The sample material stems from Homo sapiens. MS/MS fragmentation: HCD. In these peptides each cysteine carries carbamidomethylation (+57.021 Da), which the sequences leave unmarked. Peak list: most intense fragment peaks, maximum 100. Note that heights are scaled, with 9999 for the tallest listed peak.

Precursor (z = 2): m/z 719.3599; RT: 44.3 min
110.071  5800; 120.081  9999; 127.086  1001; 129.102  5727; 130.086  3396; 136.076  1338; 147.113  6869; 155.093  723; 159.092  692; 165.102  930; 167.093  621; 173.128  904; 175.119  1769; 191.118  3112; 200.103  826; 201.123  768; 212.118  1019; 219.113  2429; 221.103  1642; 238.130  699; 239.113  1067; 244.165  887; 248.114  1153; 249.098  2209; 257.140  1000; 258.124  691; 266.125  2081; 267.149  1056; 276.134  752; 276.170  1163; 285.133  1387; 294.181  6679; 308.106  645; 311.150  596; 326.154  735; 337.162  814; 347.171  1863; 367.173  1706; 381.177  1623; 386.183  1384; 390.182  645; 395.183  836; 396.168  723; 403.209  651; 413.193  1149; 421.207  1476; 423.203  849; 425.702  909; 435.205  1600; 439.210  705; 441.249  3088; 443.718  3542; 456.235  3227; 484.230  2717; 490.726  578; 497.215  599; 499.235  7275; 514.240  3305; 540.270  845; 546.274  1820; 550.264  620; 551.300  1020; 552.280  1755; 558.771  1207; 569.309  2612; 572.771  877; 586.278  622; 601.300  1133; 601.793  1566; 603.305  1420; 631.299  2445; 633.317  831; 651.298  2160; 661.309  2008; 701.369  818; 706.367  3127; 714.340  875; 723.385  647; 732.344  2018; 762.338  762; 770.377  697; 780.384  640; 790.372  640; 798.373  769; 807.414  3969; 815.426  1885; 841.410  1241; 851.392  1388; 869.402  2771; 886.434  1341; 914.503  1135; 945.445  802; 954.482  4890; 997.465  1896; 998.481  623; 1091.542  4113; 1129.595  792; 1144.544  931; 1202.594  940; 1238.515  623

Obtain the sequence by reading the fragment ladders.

Precursor: m/z 719.3599; charge: 2+; neutral mass: 1436.705 Da.

Beginning at water plus a proton (19.018), read the y ions from the C-terminus:
y1 147.113: +128.095 = K
y2 294.181: +147.068 = F
y3 441.249: +147.068 = F
y4 569.309: +128.060 = Q
y5 706.367: +137.058 = H
y6 807.414: +101.047 = T
y7 954.482: +147.068 = F
y8 1091.542: +137.060 = H
Last y -> MH+ (whole peptide): 346.17 = an open gap

b series, read from the N-terminus, starting from a proton (1.007):
b2 219.113: +218.106 = possibly A + F (order not shown)
b3 347.171: +128.058 = Q
b4 484.230: +137.059 = H
b5 631.299: +147.069 = F
b6 732.344: +101.045 = T
b7 869.402: +137.058 = H
b8 997.465: +128.063 = Q
Subtract the last b ion from the whole peptide (MH+, less water): 422.24 = an open gap

Together the steps give <218.106>QHFTHQFFK, with each open stretch written as its mass.

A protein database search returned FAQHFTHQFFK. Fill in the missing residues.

The gap of 218.106 is FA, calculated 218.106.
The peptide's calculated mass is 1436.699 Da.

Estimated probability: 0.99
Explained peaks:
110.07 → immonium H
120.08 → immonium F
129.10 → y1-H2O+
130.09 → y1-NH3+
147.11 → y1+
191.12 → a2+
200.10 → int. AQ
219.11 → b2+
221.10 → int. TH-H2O
238.13 → int. QH-CO
239.11 → int. TH
257.14 → int. HF-CO
266.13 → int. QH
276.13 → int. QF
276.17 → y2-H2O+
285.13 → int. HF
294.18 → y2+
337.16 → int. AQH
347.17 → b3+
367.17 → int. THQ
386.18 → int. HFT
413.19 → int. QHF
423.20 → int. QFF
435.21 → b7++
441.25 → y3+
456.24 → a4+
484.23 → b4+
490.73 → b8-NH3++
499.24 → b8++
514.24 → int. QHFT
546.27 → y8++
551.30 → y4-H2O+
552.28 → y4-NH3+
569.31 → y4+
572.77 → b9++
601.30 → y9-H2O++
601.79 → y9-NH3++
603.31 → a5+
631.30 → b5+
706.37 → y5+
714.34 → b6-H2O+
732.34 → b6+
807.41 → y6+
841.41 → a7+
851.39 → b7-H2O+
869.40 → b7+
954.48 → y7+
997.47 → b8+
1091.54 → y8+